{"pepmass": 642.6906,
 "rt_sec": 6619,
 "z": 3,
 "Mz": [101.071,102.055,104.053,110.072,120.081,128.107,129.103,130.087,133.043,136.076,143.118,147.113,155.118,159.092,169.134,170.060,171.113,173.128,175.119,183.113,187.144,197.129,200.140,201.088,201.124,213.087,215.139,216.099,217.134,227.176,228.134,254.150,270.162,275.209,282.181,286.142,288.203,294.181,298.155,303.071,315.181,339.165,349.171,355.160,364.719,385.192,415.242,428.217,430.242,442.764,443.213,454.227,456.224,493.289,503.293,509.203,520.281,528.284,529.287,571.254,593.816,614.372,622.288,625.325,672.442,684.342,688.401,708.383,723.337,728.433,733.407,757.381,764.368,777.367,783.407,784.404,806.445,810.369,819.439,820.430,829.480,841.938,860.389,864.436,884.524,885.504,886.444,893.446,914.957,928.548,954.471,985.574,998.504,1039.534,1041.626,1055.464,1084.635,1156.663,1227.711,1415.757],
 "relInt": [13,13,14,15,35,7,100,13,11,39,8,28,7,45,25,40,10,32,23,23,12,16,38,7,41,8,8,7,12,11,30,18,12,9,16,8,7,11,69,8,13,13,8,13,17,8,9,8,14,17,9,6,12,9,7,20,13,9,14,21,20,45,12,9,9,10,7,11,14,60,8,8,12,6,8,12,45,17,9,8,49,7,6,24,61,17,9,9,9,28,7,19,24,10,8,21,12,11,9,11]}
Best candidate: WKPVGMADLVTPEQVKK
Certainty: 99%
Next best: none
Mods: none
Share of listed intensity explained: 39%
Cleavages seen: 10 of 16
Protein match: Auxilin (DNAJC6, O75061)
Location: 851-867
Neutral mass: 1925.050 Da
Order not fixed by the main ion series: W1-K2, P3-V4, G5-M6, P12-V15
Marked peaks:
101.071 → imm Q
102.055 → imm E
104.053 → imm M
129.103 → y1-H2O
130.087 → y1-NH3
147.113 → y1
159.092 → imm W
254.150 → int PVG
275.209 → y2
298.155 → b2-NH3
315.181 → b2
355.160 → int PEQ
364.719 → y6^2
385.192 → int PVGM
415.242 → y7^2
443.213 → b8^2
454.227 → int PEQV
493.289 → b4-H2O
571.254 → int PVGMAD
708.383 → y13^2
728.433 → y6
806.445 → y15^2
829.480 → y7
928.548 → y8
998.504 → b9
1041.626 → y9
1156.663 → y10
1227.711 → y11
1415.757 → y13
Apparently also in the isolation window: VTVTPDGTLIIR/2 at m/z 642.88, with y1 175.119, b2 201.124, y2 288.203, y6 672.442, y8 884.524, y9 985.574, y10 1084.635

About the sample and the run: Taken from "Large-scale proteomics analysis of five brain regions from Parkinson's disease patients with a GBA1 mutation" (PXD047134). The sample was taken from Homo sapiens. Conditions of this sample: material: brain tissue; clinical group: idiopathic Parkinson's disease. Digest: trypsin. The measurements used Q Exactive HF as the mass spectrometer and HCD for fragmentation.